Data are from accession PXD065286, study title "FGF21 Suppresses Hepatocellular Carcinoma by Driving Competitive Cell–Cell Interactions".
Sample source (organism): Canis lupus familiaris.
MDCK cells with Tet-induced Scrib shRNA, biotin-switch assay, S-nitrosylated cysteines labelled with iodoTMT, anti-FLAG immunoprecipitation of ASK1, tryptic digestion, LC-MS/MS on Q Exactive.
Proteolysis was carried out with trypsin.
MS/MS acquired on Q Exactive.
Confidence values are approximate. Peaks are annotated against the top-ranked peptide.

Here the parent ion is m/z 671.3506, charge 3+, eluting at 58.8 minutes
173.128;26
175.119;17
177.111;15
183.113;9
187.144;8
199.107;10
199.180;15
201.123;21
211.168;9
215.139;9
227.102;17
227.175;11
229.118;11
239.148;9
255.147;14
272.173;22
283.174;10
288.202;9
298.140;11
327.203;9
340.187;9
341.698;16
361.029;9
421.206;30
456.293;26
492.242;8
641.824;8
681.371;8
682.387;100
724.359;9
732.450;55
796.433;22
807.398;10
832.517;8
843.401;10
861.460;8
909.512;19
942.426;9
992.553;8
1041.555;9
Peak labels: {"a2": 173.128, "y1": 175.119, "b2-H2O": 183.113, "int. TL-CO": 187.144, "int. PE-CO": 199.107, "b2": 201.123, "int. TL": 215.139, "int. PE": 227.102, "int. LD": 229.118, "y2-NH3": 255.147, "y2": 272.173, "int. PEA": 298.140, "int. PEL": 340.187, "y6(2+)": 341.698, "y4": 456.293, "y6": 682.387, "y7": 796.433, "b8": 843.401, "y8": 909.512, "y9-CH4SO": 992.553}
Matches:
1. LSSTLDPELM(+15.99)LNPEALPR (confidence 90%)
Error: +0.2 ppm | Share of listed intensity explained: 60% | Backbone bonds with an ion: 8 of 17 | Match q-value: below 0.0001 | Source protein: Golgin A3 (GOLGA3, A0A8C0PBI3) | Residues: 177-194 | Observed mass: 2011.030 Da